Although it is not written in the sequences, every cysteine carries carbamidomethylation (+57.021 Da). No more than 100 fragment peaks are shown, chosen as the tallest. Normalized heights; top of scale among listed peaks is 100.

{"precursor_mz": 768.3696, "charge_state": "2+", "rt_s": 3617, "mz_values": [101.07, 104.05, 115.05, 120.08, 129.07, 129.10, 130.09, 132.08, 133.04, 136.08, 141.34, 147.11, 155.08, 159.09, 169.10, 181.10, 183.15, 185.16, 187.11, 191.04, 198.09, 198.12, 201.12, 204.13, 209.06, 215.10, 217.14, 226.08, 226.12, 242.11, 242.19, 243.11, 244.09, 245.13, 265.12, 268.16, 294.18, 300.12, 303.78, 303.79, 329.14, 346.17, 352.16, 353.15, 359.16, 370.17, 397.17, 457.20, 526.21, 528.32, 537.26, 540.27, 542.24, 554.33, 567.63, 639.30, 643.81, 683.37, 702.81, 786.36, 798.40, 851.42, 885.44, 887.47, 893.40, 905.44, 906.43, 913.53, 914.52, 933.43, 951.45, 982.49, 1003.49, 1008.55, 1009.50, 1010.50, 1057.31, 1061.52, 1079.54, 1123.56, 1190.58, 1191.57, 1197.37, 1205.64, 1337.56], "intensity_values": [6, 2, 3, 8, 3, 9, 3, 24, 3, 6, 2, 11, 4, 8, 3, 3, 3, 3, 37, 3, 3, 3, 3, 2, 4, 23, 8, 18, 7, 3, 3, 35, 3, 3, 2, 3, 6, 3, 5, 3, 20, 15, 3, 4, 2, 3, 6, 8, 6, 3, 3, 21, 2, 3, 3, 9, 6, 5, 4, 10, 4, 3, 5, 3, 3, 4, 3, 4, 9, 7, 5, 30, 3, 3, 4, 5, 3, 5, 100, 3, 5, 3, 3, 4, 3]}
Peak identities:
147.11	y(1)
294.18	y(2)
554.33	y(4)
683.37	y(5)
798.40	y(6)
885.44	y(7)
982.49	y(8)
1079.54	y(9)
540.27	y(9) 2+
215.10	b(2)
329.14	b(3)
457.20	b(4)
129.10	y(1)-H2O
130.09	y(1)-NH3
1061.52	y(9)-H2O
187.11	a(2)
198.12	internal QP-CO
226.12	internal QP
243.11	internal NQ
300.12	internal PSD
397.17	internal PPSD
526.21	internal PPSDE
542.24	internal PSDEL
639.30	internal PPSDEL
101.07	Imm-Q
120.08	Imm-F
Best candidate: DVNQPPSDELFFK (99%)
Calculated monoisotopic mass: 1534.7304 Da
Bond coverage: 10 of 12
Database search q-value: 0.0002
Source protein: Fermitin family homolog 2-like (LOC116308957, A0A6P8JGB6)

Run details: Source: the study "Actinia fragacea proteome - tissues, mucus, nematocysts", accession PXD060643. Origin (species): Actinia fragacea. Conditions of this sample: material: nematocysts; extract: SDT buffer protein extract, trypsin digest. Protein cleavage by trypsin. Spectrometer: Q Exactive HF.